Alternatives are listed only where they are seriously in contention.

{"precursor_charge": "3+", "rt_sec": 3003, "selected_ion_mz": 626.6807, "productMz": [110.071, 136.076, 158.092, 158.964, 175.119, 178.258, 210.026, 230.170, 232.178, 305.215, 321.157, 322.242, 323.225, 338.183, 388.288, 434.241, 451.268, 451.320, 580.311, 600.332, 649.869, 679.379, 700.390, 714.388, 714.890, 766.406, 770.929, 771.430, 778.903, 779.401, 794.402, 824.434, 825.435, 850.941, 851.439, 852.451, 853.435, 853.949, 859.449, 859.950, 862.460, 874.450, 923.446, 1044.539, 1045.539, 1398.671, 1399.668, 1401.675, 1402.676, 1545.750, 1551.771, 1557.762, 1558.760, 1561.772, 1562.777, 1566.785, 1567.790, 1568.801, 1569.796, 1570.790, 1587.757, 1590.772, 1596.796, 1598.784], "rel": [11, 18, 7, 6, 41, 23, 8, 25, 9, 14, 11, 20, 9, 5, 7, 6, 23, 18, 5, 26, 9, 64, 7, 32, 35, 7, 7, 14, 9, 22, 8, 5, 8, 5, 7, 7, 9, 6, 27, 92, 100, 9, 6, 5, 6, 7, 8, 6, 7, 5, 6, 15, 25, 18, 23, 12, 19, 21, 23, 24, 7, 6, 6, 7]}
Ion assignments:
175.12 y1
338.18 y2
451.27 y3
580.31 y4
679.38 y5
794.40 y6
923.45 y7
600.33 b4^2+
649.87 b5^2+
714.39 b6^2+
770.93 b7^2+
158.09 y1-17
321.16 y2-17
434.24 y3-17
136.08 immonium Y
305.22 cleaved tag
714.89 b6^2+ isotope
771.43 b7^2+ isotope
Peptide: [TMTpro]-W[Dioxidation]K[TMTpro]EDVELYR
Match probability: 0.90
Bond coverage: 7 of 8
Source protein: Apolipoprotein A-I (Apoa1, Q00623)
Protein positions: 131-139
Taxon: Mus musculus
Neutral mass: 1877.020 Da

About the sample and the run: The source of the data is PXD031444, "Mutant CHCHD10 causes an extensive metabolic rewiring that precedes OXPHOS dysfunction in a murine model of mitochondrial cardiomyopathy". Sampled organism(s): Mus musculus. Conditions of this sample: material: heart. The protease here was trypsin. Fragmentation by HCD; spectra measured on Orbitrap Fusion Lumos.